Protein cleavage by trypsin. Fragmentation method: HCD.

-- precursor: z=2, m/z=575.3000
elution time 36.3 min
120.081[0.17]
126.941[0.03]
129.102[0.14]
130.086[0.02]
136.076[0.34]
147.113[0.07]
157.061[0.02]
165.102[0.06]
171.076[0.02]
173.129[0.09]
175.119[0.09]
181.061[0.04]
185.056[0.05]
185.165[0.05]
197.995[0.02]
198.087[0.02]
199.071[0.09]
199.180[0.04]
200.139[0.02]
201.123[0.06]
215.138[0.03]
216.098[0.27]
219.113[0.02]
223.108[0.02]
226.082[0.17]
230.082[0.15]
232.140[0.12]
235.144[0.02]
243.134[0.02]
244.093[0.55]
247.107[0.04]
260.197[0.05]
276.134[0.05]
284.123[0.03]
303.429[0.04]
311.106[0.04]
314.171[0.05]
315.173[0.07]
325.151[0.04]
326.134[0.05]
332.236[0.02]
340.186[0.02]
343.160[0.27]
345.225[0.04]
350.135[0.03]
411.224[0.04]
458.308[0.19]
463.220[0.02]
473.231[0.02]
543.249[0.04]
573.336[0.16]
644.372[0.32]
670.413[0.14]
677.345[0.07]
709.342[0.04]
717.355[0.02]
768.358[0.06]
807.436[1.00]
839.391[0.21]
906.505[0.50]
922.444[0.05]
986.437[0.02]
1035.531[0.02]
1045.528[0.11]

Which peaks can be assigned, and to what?
175.119	y1
232.140	y2
345.225	y3
458.308	y4
573.336	y5
644.372	y6
807.436	y7
906.505	y8
244.093	b2
343.160	b3
226.082	b2-H2O
325.151	b3-H2O
326.134	b3-NH3
216.098	a2
350.135	int. YAD
463.220	int. EVYA
136.076	Y immonium

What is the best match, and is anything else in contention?
NEVYADLIGR (0.99)

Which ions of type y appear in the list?
y1, y2, y3, y4, y5, y6, y7 and y8.

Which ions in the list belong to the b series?
b2 and b3.

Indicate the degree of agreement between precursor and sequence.
The m/z calculates to 575.2986, so the error is +2.5 ppm.